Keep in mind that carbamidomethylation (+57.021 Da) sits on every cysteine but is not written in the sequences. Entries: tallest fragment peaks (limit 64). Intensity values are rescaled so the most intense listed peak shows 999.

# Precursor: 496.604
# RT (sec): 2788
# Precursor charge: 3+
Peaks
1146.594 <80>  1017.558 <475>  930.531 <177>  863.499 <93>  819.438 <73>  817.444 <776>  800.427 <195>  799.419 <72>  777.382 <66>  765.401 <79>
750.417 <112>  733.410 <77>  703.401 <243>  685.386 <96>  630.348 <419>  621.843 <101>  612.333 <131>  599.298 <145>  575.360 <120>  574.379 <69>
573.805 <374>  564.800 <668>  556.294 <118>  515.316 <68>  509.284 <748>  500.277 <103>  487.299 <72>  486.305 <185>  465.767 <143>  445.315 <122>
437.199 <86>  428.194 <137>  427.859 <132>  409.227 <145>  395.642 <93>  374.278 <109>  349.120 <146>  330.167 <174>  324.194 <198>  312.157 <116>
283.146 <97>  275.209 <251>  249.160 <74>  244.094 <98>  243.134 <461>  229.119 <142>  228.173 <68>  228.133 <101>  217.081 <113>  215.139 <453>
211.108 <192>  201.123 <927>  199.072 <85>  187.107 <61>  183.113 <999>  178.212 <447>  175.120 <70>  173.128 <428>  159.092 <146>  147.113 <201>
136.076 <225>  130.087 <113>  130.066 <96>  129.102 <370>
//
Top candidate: EVLESLNEEAVKK, almost certain, 99%
Formula: C64H110N16O24
Share of listed intensity explained: 64%
Bonds covered: 10 of 12
Measured neutral mass: 1486.790 Da
Peak labels: 201.123 a2, 817.444 y7, 509.284 y9^2, 564.800 y10-H2O^2, 1017.558 y9, 243.134 int(LE), 215.139 int(LE-CO), 630.348 y11^2, 573.805 y10^2, 129.102 y1-H2O, 275.209 y2, 703.401 y6, 147.113 y1, 324.194 b3-H2O, 211.108 b2-H2O, 930.531 y8, 330.167 int(LES), 409.227 y7^2, 465.767 y8^2, 229.119 b2, 445.315 y4, 312.157 int(LES-H2O), 217.081 int(ES), 130.087 y1-NH3, 374.278 y3, 500.277 y9-H2O^2, 228.133 int(LN), 244.094 int(NE), 685.386 y6-H2O, 199.072 int(ES-H2O), 1146.594 y10, 228.173 int(VK)

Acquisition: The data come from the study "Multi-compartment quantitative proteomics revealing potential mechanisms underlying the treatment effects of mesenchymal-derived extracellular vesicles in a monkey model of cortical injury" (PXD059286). Sample: Macaca mulatta. The proteins underwent trypsin digestion. Spectra were recorded on Orbitrap Fusion Lumos using HCD fragmentation.